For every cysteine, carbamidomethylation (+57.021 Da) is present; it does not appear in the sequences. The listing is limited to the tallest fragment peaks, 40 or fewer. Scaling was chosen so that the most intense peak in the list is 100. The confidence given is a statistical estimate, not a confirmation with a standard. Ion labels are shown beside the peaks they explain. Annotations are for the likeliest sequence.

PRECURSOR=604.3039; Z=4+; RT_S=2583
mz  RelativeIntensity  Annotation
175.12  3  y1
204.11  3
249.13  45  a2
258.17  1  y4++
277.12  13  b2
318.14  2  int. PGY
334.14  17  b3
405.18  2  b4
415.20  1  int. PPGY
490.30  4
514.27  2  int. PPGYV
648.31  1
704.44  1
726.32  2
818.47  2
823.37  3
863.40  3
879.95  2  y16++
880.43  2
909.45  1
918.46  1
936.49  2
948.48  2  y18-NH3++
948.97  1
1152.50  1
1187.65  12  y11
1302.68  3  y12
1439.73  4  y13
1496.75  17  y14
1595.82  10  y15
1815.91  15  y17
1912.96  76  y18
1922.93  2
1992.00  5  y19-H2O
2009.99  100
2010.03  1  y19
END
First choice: M(diox)IGAPPGYVGHDSGGQLTEALRR (confidence 0.85)
PTMs: dioxidation on M1
Molecular formula: C102H164N32O34S
Calculated mass: 2413.1808 Da
Precursor mass error: +2.3 ppm
Explained intensity: 65%
Bonds covered: 13 of 22
Taxon: Sordaria macrospora
Order not shown by the fragments: M1-I2, S13-E19, A20-R22

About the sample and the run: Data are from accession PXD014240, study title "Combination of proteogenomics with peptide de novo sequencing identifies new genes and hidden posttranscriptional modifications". The analysed material came from Sordaria macrospora. Conditions of this sample: strain: R19027 (wild type); genotype: wild type; genome: PRJNA391581; material: mycelium; time: 7 days; medium: BMM liquid medium; method: trypsin digestion, pH 8. Peptides were produced with trypsin as the protease.